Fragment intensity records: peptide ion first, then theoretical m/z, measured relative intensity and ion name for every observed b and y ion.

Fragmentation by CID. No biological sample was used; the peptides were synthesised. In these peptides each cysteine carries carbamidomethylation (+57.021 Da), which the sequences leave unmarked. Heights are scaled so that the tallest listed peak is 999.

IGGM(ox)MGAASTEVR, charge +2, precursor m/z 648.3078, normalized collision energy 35
	228.134 42 b3
	274.187 177 y2
	367.196 14 y7(2+)
	375.170 42 b4
	403.230 106 y3
	461.227 157 y9(2+)
	504.278 209 y4
	506.210 110 b5
	534.744 266 y10(2+)
	563.232 257 b6
	563.255 257 y11(2+)
	591.310 988 y5
	634.269 140 b7
	662.347 671 y6
	705.306 215 b8
	733.384 233 y7
	790.405 999 y8
	792.338 57 b9
	893.386 18 b10
	921.446 108 y9
	1022.428 99 b11
	1068.481 16 y10
	1121.497 71 b12
	1125.503 37 y11
	1182.524 45 y12

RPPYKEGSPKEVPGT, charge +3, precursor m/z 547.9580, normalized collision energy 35
	176.111 1 b3(2+)
	177.087 1 y2
	254.161 18 b2
	274.140 109 y3
	321.690 2 b5(2+)
	351.214 1 b3
	364.203 6 y7(2+)
	373.208 8 y4
	386.211 33 b6(2+)
	407.719 2 y8(2+)
	414.722 11 b7(2+)
	436.230 4 y9(2+)
	458.238 33 b8(2+)
	502.251 63 y5
	506.764 5 b9(2+)
	514.277 57 b4
	564.798 6 y11(2+)
	570.812 21 b10(2+)
	630.346 3 y6
	635.333 32 b11(2+)
	642.372 53 b5
	646.330 4 y12(2+)
	684.867 999 b12(2+)
	694.856 12 y13(2+)
	727.398 56 y7
	733.394 12 b13(2+)
	743.383 42 y14(2+)
	761.904 289 b14(2+)
	771.415 35 b6
	814.430 6 y8
	828.436 3 b7
	871.452 25 y9
	915.468 8 b8
	1000.495 6 y10
	1128.589 1 y11
	1140.616 1 b10
	1269.659 1 b11
	1368.727 1 b12

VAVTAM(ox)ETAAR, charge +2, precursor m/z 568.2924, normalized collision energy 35
	171.113 50 b2
	175.119 35 y1
	246.156 98 y2
	270.181 112 b3
	317.193 137 y3
	347.663 14 y6(2+)
	371.229 87 b4
	383.182 32 y7(2+)
	418.241 94 y4
	433.705 88 y8(2+)
	442.266 112 b5
	483.240 999 y9(2+)
	518.758 119 y10(2+)
	547.283 143 y5
	589.301 40 b6
	694.319 312 y6
	718.344 58 b7
	765.356 331 y7
	819.392 73 b8
	866.404 725 y8
	890.429 97 b9
	961.466 93 b10
	965.472 157 y9
	1036.509 14 y10

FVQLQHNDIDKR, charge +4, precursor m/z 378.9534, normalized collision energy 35
	101.743 1 y2(3+)
	140.085 1 y3(3+)
	152.111 13 y2(2+)
	175.119 13 y1
	209.624 4 y3(2+)
	247.144 145 b2
	254.136 1 y6(3+)
	266.166 110 y4(2+)
	299.823 12 y7(3+)
	303.214 89 y2
	323.680 6 y5(2+)
	342.509 9 y8(3+)
	380.701 1 y6(2+)
	422.890 999 y10(3+)
	434.227 1 b7(2+)
	449.230 110 y7(2+)
	455.913 512 y11(3+)
	488.287 14 b4
	491.741 43 b8(2+)
	513.260 31 y8(2+)
	531.325 9 y4
	548.283 1 b9(2+)
	569.802 103 y9(2+)
	605.796 4 b10(2+)
	616.345 3 b5
	633.831 13 y10(2+)
	646.352 4 y5
	753.404 1 b6
	760.395 3 y6
	867.447 1 b7
	897.454 1 y7
	982.474 1 b8

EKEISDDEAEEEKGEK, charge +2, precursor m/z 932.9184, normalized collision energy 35
	276.155 6 y2
	333.177 191 y3
	387.187 156 b3
	460.222 9 y8(2+)
	461.272 162 y4
	500.271 79 b4
	524.743 4 y9(2+)
	582.257 17 y10(2+)
	587.304 44 b5
	590.314 210 y5
	638.265 4 b11(2+)
	639.770 11 y11(2+)
	683.286 98 y12(2+)
	702.330 226 b6
	719.357 318 y6
	739.828 130 y13(2+)
	766.834 17 b13(2+)
	795.344 278 b14(2+)
	804.350 420 y14(2+)
	817.357 259 b7
	848.400 206 y7
	859.866 555 b15(2+)
	868.397 560 y15(2+)
	919.437 248 y8
	946.400 38 b8
	1017.437 83 b9
	1048.479 651 y9
	1146.480 201 b10
	1163.506 808 y10
	1275.522 133 b11
	1278.533 330 y11
	1365.565 999 y12
	1404.565 161 b12
	1478.649 398 y13
	1532.660 134 b13
	1589.681 87 b14
	1607.692 139 y14
	1718.724 34 b15

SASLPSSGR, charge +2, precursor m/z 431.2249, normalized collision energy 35
	159.076 83 b2
	175.119 53 y1
	232.140 13 y2
	246.108 66 b3
	252.132 54 y5(2+)
	308.674 17 y6(2+)
	319.172 27 y3
	352.190 67 y7(2+)
	359.193 224 b4
	406.204 46 y4
	456.245 15 b5
	503.257 999 y5
	543.277 21 b6
	616.341 59 y6
	630.309 11 b7
	687.331 4 b8
	703.373 274 y7
	774.410 1 y8

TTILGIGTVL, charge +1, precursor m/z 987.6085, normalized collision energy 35
	316.187 1 b3
	332.218 2 y3
	389.239 5 y4
	429.271 11 b4
	486.292 26 b5
	502.324 35 y5
	559.345 84 y6
	599.376 114 b6
	656.398 45 b7
	672.429 87 y7
	757.445 152 b8
	785.513 169 y8
	856.514 999 b9
	886.561 1 y9

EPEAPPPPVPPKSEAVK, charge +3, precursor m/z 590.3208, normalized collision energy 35
	227.103 1 b2
	246.181 1 y2
	267.150 1 y5(2+)
	317.218 1 y3
	331.198 1 y6(2+)
	356.145 1 b3
	379.724 1 y7(2+)
	427.182 4 b4
	428.250 17 y8(2+)
	446.261 1 y4
	524.235 1 b5
	526.311 6 y10(2+)
	574.837 20 y11(2+)
	621.288 1 b6
	623.364 57 y12(2+)
	662.351 2 b13(2+)
	671.890 999 y13(2+)
	707.409 33 y14(2+)
	758.441 1 y7
	762.391 1 b15(2+)
	811.925 3 b16(2+)
	820.456 1 y16(2+)
	855.493 2 y8
	914.462 1 b9
	954.562 2 y9
	1051.615 1 y10
	1148.667 1 y11

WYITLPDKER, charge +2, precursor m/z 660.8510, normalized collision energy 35
	304.162 16 y2
	350.150 371 b2
	379.214 36 y6(2+)
	429.738 29 y7(2+)
	432.257 196 y3
	463.234 101 b3
	486.280 338 y8(2+)
	509.274 5 b8(2+)
	547.283 97 y4
	564.282 109 b4
	567.811 181 y9(2+)
	573.795 25 b9(2+)
	644.336 999 y5
	677.366 73 b5
	757.420 268 y6
	774.419 5 b6
	858.468 762 y7
	889.445 26 b7
	971.552 553 y8
	1017.540 4 b8
	1134.615 36 y9
	1146.583 75 b9